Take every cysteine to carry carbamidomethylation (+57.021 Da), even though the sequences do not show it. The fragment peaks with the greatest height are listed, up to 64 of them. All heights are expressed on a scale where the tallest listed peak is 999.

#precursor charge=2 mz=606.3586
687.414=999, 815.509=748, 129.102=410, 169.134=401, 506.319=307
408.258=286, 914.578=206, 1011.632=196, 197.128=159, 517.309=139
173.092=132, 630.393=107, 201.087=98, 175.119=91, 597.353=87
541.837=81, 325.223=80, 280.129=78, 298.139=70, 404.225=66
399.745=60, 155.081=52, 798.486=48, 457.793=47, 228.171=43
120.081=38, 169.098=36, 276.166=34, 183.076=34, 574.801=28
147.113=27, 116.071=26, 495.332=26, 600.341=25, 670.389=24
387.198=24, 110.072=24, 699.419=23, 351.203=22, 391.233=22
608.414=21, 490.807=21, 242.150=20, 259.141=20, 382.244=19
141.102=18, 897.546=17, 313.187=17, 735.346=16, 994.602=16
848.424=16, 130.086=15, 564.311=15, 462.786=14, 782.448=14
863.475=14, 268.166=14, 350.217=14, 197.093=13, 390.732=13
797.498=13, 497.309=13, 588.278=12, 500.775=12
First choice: EAPVKGLLQTR (secure)
Mods: none
Chemical formula: C53H94N16O16
Precursor mass error: -0.6 ppm
Intensity explained: 85%
Observed mass: 1210.703 Da
Stretches of unproven order: none
Matched peaks: 141.102 [int. AP-CO]; 169.098 [int. AP]; 169.134 [int. PV-CO]; 173.092 [a2+]; 175.119 [y1+]; 183.076 [b2-H2O+]; 197.128 [int. PV]; 201.087 [b2+]; 228.171 [int. VK]; 242.150 [int. LQ]; 259.141 [y2-NH3+]; 268.166 [int. APV]; 276.166 [y2+]; 280.129 [b3-H2O+]; 298.139 [b3+]; 325.223 [int. PVK]; 382.244 [int. PVKG]; 387.198 [y3-NH3+]; 399.745 [y7-NH3++]; 404.225 [y3+]; 408.258 [y7++]; 457.793 [y8++]; 495.332 [int. PVKGL]; 497.309 [y9-H2O++]; 506.319 [y9++]; 517.309 [y4+]; 541.837 [y10++]; 564.311 [b6-H2O+]; 597.353 [precursor-H2O++]; 608.414 [int. PVKGLL]; 630.393 [y5+]; 670.389 [y6-NH3+]; 687.414 [y6+]; 797.498 [y7-H2O+]; 798.486 [y7-NH3+]; 815.509 [y7+]; 897.546 [y8-NH3+]; 914.578 [y8+]; 994.602 [y9-NH3+]; 1011.632 [y9+]

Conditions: Sample conditions: run type: standard. Fragmentation | HCD. Material: synthetic peptides.